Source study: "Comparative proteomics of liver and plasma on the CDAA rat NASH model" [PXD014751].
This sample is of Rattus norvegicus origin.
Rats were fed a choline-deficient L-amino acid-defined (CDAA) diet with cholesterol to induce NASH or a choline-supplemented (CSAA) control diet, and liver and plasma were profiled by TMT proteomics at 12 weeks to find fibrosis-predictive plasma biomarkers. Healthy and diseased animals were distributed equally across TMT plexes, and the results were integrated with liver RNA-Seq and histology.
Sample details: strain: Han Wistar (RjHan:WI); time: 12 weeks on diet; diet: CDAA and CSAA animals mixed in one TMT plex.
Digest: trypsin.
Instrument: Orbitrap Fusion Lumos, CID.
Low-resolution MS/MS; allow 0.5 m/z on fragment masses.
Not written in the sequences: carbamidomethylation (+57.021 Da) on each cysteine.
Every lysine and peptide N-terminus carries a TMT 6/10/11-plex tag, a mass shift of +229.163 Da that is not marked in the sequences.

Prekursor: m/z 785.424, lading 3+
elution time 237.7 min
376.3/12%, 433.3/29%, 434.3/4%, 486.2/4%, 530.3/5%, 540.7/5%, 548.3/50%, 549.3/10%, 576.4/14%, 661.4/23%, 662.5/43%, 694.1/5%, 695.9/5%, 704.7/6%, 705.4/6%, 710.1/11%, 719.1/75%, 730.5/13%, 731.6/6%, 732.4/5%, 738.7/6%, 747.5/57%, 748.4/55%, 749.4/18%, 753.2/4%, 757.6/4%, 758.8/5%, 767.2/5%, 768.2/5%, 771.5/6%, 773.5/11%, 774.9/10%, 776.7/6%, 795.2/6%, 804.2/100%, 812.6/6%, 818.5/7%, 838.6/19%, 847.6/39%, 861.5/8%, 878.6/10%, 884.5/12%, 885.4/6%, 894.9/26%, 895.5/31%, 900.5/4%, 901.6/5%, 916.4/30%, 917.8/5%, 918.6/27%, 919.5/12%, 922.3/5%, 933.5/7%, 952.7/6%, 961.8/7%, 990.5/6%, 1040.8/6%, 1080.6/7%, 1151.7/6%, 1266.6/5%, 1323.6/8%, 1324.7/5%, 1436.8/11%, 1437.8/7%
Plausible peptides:
1) VVADGFDFAN[Deamidated]GIGISLDGK (confidence 0.98)
PTMs: deamidation on N10; Intensity explained: 75%; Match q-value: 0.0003; Protein match: Serum paraoxonase/arylesterase 1 (Pon1, P55159)
Annotation: 376.3 [y1]; 433.3 [y2]; 434.3 [y2 isotope]; 530.3 [y3-H2O]; 548.3 [y3]; 549.3 [y3 isotope]; 576.4 [b9++]; 661.4 [y4]; 662.5 [b11++]; 710.1 [b12-H2O++]; 719.1 [b12++]; 730.5 [y5-H2O]; 731.6 [y5-H2O isotope]; 747.5 [b13++]; 748.4 [y5]; 749.4 [y5 isotope]; 804.2 [b14++]; 818.5 [b6]; 838.6 [b15-H2O++]; 847.6 [b15++]; 861.5 [y6]; 894.9 [b16-H2O++]; 900.5 [y7-H2O]; 918.6 [y7]; 919.5 [y7 isotope]; 933.5 [b7]; 1080.6 [b8]; 1151.7 [b9]; 1266.6 [b10]; 1323.6 [b11]; 1324.7 [b11 isotope]; 1436.8 [b12]; 1437.8 [b12 isotope]